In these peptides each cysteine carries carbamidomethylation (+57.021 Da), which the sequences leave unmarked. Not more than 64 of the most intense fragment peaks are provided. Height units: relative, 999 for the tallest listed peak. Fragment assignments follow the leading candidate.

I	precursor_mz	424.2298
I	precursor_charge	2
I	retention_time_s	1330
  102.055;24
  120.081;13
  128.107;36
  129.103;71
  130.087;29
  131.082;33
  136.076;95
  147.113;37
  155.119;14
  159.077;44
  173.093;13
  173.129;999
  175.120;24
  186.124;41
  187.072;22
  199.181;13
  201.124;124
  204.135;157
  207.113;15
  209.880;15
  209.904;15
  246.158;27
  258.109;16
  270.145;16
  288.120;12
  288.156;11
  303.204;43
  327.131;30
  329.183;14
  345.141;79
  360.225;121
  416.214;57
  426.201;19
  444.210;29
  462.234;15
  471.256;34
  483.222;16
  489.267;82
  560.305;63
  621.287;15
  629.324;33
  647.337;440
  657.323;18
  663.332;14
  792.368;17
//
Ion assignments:
y1 +K 147.113
y2 +G 204.135
y3 +V 303.204
y4 +G 360.225
y5 +E 489.267
y6 +A 560.305
y7 +S 647.337
b2 +SL 201.124
b3 +S 288.156
y1-18 129.103
y1-17 130.087
y2-18 186.124
y5-18 471.256
y7-18 629.324
b3-18 270.145
a2 173.129
SA-28 internal 131.082
SA internal 159.077
EG internal 187.072
AEG internal 258.109
SAE internal 288.120
SAEG internal 345.141
immonium E 102.055
Rank 1: SLSAEGVGK
Probability: 99%
PTMs: none
Calculated mass: 846.4447 Da
Precursor error: +0.4 ppm
Matched intensity: 83%
Bonds covered: 7 of 8
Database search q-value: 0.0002
Protein's organism: Clostridioides difficile
Observed mass: 846.445 Da
Order not shown by the fragments: S1-L2

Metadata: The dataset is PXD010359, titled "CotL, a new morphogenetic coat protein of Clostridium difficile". Source organism: Clostridioides difficile 630. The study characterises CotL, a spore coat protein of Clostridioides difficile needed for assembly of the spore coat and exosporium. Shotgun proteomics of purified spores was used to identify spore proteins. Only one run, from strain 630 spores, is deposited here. Sample details: strain: 630; material: spores; extract: total spore proteins, urea 8 M. Enzyme used for proteolysis: trypsin. Mass spectrometer: Q Exactive HF. Fragmentation method: HCD.